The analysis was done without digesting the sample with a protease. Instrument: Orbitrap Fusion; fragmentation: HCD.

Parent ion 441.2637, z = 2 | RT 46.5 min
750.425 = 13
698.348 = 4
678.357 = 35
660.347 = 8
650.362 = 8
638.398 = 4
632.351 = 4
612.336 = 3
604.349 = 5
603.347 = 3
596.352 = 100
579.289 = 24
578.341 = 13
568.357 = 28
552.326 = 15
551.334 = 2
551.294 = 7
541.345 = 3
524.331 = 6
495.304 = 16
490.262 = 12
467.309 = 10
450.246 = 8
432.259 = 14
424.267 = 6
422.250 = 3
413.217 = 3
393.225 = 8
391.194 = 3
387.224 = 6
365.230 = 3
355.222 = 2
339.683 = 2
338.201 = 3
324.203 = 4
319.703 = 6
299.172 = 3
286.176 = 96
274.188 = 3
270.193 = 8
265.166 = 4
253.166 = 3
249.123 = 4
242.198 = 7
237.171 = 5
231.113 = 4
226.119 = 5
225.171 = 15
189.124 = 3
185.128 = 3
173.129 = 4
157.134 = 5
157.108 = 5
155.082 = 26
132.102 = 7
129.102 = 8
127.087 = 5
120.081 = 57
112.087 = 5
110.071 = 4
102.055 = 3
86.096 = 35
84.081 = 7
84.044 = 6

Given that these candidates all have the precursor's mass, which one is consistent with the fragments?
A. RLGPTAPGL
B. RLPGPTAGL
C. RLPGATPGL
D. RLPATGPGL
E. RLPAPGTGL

C, RLPGATPGL. The number of matched b and y ions is 8 for A, 6 for B, 10 for C, 7 for D and 5 for E.

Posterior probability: 0.99
Ions assigned: 132.102 is y1+ | 189.124 is y2+ | 286.176 is y3+ | 387.224 is y4+ | 612.336 is y7+ | 270.193 is b2+ | 424.267 is b4+ | 495.304 is b5+ | 596.352 is b6+ | 750.425 is b8+ | 253.166 is b2-NH3+ | 578.341 is b6-H2O+ | 338.201 is b7-H2O++ | 242.198 is a2+ | 467.309 is a5+ | 568.357 is a6+ | 432.259 is p-H2O++ | 127.087 is internal PG-CO | 155.082 is internal PG | 226.119 is internal PGA | 86.096 is immonium L/I | 112.087 is immonium R-NH3